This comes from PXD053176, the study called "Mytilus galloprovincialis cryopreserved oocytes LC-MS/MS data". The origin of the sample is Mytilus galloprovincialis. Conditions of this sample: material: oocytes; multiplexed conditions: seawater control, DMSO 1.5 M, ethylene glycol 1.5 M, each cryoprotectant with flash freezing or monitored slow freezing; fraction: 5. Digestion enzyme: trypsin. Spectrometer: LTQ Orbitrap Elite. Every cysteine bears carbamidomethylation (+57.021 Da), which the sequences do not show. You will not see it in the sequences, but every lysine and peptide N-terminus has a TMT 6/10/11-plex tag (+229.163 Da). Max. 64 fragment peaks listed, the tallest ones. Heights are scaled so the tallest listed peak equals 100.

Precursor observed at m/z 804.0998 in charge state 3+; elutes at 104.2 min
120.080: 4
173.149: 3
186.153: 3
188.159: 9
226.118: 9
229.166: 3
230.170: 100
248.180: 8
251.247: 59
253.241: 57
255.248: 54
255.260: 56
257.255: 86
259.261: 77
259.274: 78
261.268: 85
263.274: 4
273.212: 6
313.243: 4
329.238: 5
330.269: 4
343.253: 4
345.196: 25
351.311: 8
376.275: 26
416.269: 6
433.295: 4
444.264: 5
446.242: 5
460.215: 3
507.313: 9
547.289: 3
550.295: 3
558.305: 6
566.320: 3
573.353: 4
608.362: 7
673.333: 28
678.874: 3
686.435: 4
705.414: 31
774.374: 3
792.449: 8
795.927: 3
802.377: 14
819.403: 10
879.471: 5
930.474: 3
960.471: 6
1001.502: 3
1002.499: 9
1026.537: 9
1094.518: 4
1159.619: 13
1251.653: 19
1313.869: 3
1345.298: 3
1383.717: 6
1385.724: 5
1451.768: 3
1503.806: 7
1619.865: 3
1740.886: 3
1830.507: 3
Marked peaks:
376.275: y1+ +K
507.313: y2+ +M
608.362: y3+ +T
705.414: y4+ +P
792.449: y5+ +S
879.471: y6+ +S
1026.537: y7+ +F
1251.653: y9+ +PQ
345.196: b1+ +D
444.264: b2+ +V
558.305: b3+ +N
673.333: b4+ +D
802.377: b5+ +E
1159.619: b6+ +K
416.269: a2+
460.215: int(PQFS)
120.080: imm F
230.170: cleaved tag
Proposed peptide: DVNDEKPQFSSPTMK
Reliability: firm, 99%
Alternatives: none
PTMs: only the fixed ones
Formula: C97[13C]12H175N22[15N]3O33S
Calculated monoisotopic mass: 2409.2818 Da
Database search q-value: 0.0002
Protein match: cellulase (MGAL_10B058072, A0A8B6CAT4)
Location: 141-155
Species: Mytilus galloprovincialis
Precursor neutral mass: 2409.278 Da
Order not fixed by the main ion series: P7-Q8